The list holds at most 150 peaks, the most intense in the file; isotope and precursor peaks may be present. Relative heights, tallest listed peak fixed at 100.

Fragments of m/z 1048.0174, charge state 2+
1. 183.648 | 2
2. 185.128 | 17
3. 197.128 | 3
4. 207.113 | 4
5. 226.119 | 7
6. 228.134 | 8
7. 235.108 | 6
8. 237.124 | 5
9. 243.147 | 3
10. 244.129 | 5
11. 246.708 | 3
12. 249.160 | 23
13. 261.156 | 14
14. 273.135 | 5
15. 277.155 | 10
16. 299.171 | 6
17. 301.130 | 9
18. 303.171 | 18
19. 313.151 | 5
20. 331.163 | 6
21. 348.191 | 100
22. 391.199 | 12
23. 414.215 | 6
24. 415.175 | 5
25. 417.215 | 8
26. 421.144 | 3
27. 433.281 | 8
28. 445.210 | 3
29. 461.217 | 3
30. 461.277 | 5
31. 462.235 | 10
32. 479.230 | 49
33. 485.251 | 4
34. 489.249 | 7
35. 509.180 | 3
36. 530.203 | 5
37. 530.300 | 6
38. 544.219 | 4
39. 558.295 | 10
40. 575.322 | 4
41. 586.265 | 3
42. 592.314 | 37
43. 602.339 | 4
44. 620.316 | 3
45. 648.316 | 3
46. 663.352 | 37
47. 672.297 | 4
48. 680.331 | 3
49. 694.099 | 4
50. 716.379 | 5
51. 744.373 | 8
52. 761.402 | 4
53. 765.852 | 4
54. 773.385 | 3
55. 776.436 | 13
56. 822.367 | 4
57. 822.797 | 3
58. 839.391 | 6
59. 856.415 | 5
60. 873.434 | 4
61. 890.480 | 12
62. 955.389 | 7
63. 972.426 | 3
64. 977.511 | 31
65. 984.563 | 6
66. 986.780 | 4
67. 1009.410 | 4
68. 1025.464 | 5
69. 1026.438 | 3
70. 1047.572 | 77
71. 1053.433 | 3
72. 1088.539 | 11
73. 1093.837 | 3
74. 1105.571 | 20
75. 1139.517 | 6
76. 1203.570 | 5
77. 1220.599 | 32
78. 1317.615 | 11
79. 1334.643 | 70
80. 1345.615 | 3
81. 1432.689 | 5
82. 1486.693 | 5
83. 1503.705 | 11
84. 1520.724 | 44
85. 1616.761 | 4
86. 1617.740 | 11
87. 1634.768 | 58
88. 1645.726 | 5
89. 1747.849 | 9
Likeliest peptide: LAYINWNDQSNLALMSNK
ID confidence: confident
Modifications: none
Molecular formula: C92H143N25O29S
Calculated mass: 2094.0204 Da
Precursor mass error: -0.1 ppm
Backbone bonds with an ion: 15 of 17
Source protein: Nucleoporin NUP82 (NUP82, P40368)
Protein's organism: Saccharomyces cerevisiae
Ions assigned:
mz,ion
348.191,b3
1334.643,y12
1634.768,y14
479.230,y4
1520.724,y13
592.314,y5
663.352,y6
1220.599,y11
977.511,y9
249.160,internal YI-CO
1105.571,y10
185.128,b2
261.156,y2
776.436,y7
890.480,y8
391.199,internal YIN
1088.539,y10-NH3
1317.615,y12-NH3
1617.740,y14-NH3
277.155,internal YI
462.235,internal AYIN
558.295,b5-NH3
1747.849,b15
301.130,internal NW
433.281,a4
228.134,internal IN
744.373,b6-NH3
414.215,internal INW
299.171,internal NLA
331.163,y3-NH3
235.108,internal AY
1203.570,y11-NH3
530.203,internal NWND
273.135,internal NW-CO
415.175,internal NWN
244.129,y2-NH3
1486.693,b13-NH3
1432.689,b12
461.277,b4
575.322,b5
761.402,b6
1616.761,y14-H2O
207.113,internal AY-CO
544.219,internal WNDQ
461.217,y4-H2O
243.147,y2-H2O

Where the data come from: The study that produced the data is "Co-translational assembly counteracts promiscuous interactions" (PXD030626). Sample source (organism): Saccharomyces cerevisiae. The digesting enzyme was trypsin. What were the spectra measured on? Orbitrap Fusion Lumos. Where isotope peaks gave a fragment's charge, it was converted to its singly charged m/z.